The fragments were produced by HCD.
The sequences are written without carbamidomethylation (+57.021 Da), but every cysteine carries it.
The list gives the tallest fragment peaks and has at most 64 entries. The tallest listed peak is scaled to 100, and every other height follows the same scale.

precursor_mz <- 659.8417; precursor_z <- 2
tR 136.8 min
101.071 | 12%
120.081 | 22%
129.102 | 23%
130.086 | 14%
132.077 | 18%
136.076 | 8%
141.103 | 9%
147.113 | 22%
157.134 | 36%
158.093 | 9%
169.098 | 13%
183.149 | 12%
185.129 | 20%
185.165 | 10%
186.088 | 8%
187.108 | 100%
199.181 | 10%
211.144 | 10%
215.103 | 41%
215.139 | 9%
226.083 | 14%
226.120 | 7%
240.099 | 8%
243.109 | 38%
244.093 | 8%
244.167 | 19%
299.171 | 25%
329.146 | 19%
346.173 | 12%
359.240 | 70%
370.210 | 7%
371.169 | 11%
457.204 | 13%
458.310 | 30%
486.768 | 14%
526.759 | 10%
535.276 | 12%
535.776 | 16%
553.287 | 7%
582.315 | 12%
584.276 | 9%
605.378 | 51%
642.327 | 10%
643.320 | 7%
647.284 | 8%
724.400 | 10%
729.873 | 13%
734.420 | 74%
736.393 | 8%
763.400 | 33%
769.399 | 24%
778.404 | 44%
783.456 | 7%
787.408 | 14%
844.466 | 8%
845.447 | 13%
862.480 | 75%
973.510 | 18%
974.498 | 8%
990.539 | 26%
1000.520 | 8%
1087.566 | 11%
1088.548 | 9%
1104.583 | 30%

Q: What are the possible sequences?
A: DVNQQEFVRAL - 99%

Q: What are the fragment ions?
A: 101.071: imm Q, 120.081: imm F, 185.129: y2-H2O, 187.108: a2, 215.103: b2, 243.109: int NQ, 329.146: b3, 359.240: y3, 371.169: int NQQ, 457.204: b4, 458.310: y4, 486.768: y8-H2O^2+, 605.378: y5, 734.420: y6, 844.466: y7-H2O, 845.447: y7-NH3, 862.480: y7, 973.510: y8-NH3, 990.539: y8, 1104.583: y9

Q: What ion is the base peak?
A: You are looking at a2 at m/z 187.108, which corresponds to the first 2 residues (DV), charge 1+, minus CO.

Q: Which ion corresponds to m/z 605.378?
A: What appears at m/z 605.378 is y5, namely the last 5 residues (FVRAL), charge 1+.

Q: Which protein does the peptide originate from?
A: Small ribosomal subunit protein eS19 (RPS19, P39019), residues 8 to 18.